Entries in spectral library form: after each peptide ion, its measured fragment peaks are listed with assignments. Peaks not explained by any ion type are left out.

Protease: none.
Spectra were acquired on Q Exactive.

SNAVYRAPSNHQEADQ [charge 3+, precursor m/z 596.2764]
147.077 421 (y1); 159.076 56 (int AD-28); 185.056 348 (b2-17); 187.072 112 (int AD); 202.082 999 (b2); 245.077 137 (y2-17); 258.110 64 (int QE); 262.104 118 (y2);
273.119 537 (b3); 490.279 94 (int AVYR); 654.808 109 (b12-17^2); 663.322 110 (b12^2); 674.328 83 (b6-17); 727.845 127 (b13^2); 754.848 117 (b14-17^2); 757.856 196 (y13^2);
793.373 300 (y14^2); 812.363 248 (b15-17^2); 820.881 96 (b15^2); 859.440 111 (b8); 1043.493 102 (b10-17); 1060.520 101 (b10)
Confidence: almost certain

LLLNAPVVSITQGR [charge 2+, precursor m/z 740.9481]
158.093 18 (y1-17); 169.097 11 (int AP); 169.134 41 (int PV-28); 175.119 13 (y1); 186.088 18 (int NA); 197.129 48 (int PV); 199.181 197 (a2); 227.175 195 (b2);
228.134 93 (int LN); 230.114 10 (int TQ); 232.140 12 (y2); 268.167 14 (int APV); 296.197 13 (int PVV); 299.172 141 (int LNA); 340.260 22 (b3); 341.219 66 (int LLN);
367.234 44 (int APVV); 383.230 16 (int PVVS); 412.256 91 (int LLNA); 454.305 19 (b4); 461.248 61 (y4); 478.780 42 (y9^2); 497.345 13 (a5); 525.339 52 (b5);
574.331 36 (y5); 661.363 153 (y6); 760.433 107 (y7); 859.501 62 (y8); 956.553 999 (y9); 1027.591 187 (y10); 1141.634 275 (y11); 1254.722 83 (y12)
Confidence: almost certain

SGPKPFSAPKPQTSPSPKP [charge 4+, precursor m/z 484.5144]
145.061 64 (b2); 157.097 48 (int SP-28); 167.082 31 (int SP-18); 185.092 43 (int SP); 217.134 37 (int PF-28); 226.119 103 (int PQ); 226.155 999 (y2-18); 242.114 25 (b3);
244.166 45 (y2); 245.129 30 (int PF); 263.155 66 (y5^2); 283.176 34 (int GPK); 309.156 64 (int PQT-18); 313.187 78 (int SPK); 327.167 41 (int PQT); 332.161 27 (int PFS);
341.219 124 (y3); 342.179 34 (b7-18^2); 370.208 35 (b4); 403.196 24 (int PFSA); 410.240 91 (y4-18); 414.198 29 (int PQTS); 428.251 72 (y4); 467.261 39 (b5);
469.751 43 (y9^2); 507.293 59 (y5-18); 524.793 24 (y10-18^2); 525.304 223 (y5); 552.315 29 (int PKPQT); 557.309 30 (int PKPFS); 582.325 52 (y11^2); 598.284 29 (int PQTSPS);
603.321 28 (b12-17^2); 612.335 52 (y6); 614.330 140 (b6); 628.346 42 (int PKPFSA); 639.347 33 (int PKPQTS); 653.352 45 (b13-18^2); 683.351 180 (b7-18); 701.362 199 (b7);
713.383 29 (y7); 772.399 191 (b8); 783.421 26 (y15^2); 823.431 98 (y8-18); 920.483 29 (y9-18); 938.495 218 (y9); 997.549 30 (b10)
Confidence: almost certain